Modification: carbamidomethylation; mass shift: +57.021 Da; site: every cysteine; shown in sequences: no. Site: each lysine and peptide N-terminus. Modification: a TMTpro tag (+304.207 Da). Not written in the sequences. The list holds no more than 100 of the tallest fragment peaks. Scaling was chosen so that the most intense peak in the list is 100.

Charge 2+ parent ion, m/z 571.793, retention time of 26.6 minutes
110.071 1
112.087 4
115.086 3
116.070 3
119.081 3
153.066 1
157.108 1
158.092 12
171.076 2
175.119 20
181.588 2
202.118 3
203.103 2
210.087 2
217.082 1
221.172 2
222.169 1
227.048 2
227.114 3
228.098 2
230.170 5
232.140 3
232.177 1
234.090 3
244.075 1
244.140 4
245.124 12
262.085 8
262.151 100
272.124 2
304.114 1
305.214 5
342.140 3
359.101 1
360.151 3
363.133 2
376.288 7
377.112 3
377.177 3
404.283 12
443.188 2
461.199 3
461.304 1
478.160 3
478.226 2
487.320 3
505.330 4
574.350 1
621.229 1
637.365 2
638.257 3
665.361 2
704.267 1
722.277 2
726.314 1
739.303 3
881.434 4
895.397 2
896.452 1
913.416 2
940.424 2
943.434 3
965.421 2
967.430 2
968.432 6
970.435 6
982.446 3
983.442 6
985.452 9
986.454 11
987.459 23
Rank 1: VTCTDSR 99%
Theoretical neutral mass: 1141.5722 Da
Cleavages seen: 6 of 6
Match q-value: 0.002
Protein: Leucine-rich repeat flightless-interacting protein 1 (Lrrfip1, Q3UZ39)
Residues: 395-401
Assigned peaks: y1 175.119, y2 262.151, y3 377.177, y4 478.226, y5 638.257, y6 739.303, b1 404.283, b2 505.330, b3 665.361, b5 881.434, y1-18 157.108, y1-17 158.092, y2-18 244.140, y2-17 245.124, y3-17 360.151, y4-17 461.199, y5-17 621.229, y6-17 722.277, b2-18 487.320, a1 376.288, a3 637.365, int. TD 217.082, int. TC-28 234.090, int. TC-18 244.075, int. TC 262.085, int. TDS 304.114, int. CTD-18 359.101, int. TCT 363.133, int. CTD 377.112, int. TCTD 478.160, imm(R-17) 112.087, cleaved tag 305.214

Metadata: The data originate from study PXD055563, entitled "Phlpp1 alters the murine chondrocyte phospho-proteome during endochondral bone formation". The sample under study is from Mus musculus. Experimental condition: material: chondrocytes; extract: total protein (unenriched); fraction: 08. The enzyme used for digestion was trypsin. Instrument: Orbitrap Fusion Lumos.